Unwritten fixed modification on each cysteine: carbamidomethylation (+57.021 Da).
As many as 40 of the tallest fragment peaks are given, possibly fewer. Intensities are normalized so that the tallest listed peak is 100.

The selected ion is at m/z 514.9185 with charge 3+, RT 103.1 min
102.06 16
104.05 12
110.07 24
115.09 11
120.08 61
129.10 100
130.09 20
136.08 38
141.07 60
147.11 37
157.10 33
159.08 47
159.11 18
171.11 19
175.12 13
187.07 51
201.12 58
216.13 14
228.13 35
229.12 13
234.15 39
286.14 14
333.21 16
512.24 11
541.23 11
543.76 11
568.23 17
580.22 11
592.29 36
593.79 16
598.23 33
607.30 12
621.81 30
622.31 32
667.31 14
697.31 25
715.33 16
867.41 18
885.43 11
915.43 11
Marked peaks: {"147.11": "y_1", "234.15": "y_2", "333.21": "y_3", "715.33": "y_7", "885.43": "y_9", "593.79": "y_12++", "622.31": "y_13++", "187.07": "b_2", "129.10": "y_1-H2O", "130.09": "y_1-NH3", "216.13": "y_2-H2O", "541.23": "y_5-H2O", "697.31": "y_7-H2O", "867.41": "y_9-H2O", "159.08": "a_2", "228.13": "internal GVA", "286.14": "internal DIG", "104.05": "imm M"}
Peptide call: ADIGVAMGIVGSDVSK plus an aluminium ion in place of three protons (+23.958 Da), site not determined
Certainty: 90%
Protein: Sodium/potassium-transporting ATPase subunit alpha-1 (Atp1a1, Q8VDN2)
Position in protein: 728-743
Protein's organism: Mus musculus
Measured neutral mass: 1541.734 Da

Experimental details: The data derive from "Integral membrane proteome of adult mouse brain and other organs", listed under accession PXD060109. The sample under study is from Mus musculus. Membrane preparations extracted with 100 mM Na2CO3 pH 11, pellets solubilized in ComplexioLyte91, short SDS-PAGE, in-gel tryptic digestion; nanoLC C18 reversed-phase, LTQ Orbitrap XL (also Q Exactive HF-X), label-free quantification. Digested with trypsin.